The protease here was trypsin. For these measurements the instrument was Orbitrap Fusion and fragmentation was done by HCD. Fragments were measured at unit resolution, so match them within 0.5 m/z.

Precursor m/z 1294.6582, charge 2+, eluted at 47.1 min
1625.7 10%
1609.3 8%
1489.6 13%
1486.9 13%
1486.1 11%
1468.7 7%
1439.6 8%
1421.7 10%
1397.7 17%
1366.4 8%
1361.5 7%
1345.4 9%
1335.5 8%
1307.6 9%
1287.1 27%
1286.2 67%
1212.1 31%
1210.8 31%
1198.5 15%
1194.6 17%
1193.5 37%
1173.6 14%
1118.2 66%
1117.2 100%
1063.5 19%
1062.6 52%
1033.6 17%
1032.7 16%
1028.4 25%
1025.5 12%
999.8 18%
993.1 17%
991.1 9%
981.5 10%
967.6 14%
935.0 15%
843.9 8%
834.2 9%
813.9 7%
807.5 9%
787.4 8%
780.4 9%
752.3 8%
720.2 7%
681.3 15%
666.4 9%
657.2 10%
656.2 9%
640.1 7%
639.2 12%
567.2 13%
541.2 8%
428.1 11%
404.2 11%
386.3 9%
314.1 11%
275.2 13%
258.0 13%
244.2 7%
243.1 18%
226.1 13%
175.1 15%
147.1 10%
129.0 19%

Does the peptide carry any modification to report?
Modifications to report: none.

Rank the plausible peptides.
- NQANLDIAEIRQQQSVVNYEQK, 85%
- NQANLDLAEIRQQQSVVNYEQK, 10%

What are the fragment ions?
y1-H2O+	129.0
y1+	147.1
b2-NH3+	226.1
b2+	243.1
y2+	275.2
b3+	314.1
y3-H2O+	386.3
y3+	404.2
b4+	428.1
b5+	541.2
y4+	567.2
b6-NH3+	639.2
b6+	656.2
y5+	681.3
b7-NH3+	752.3
y6+	780.4
y20++	1173.6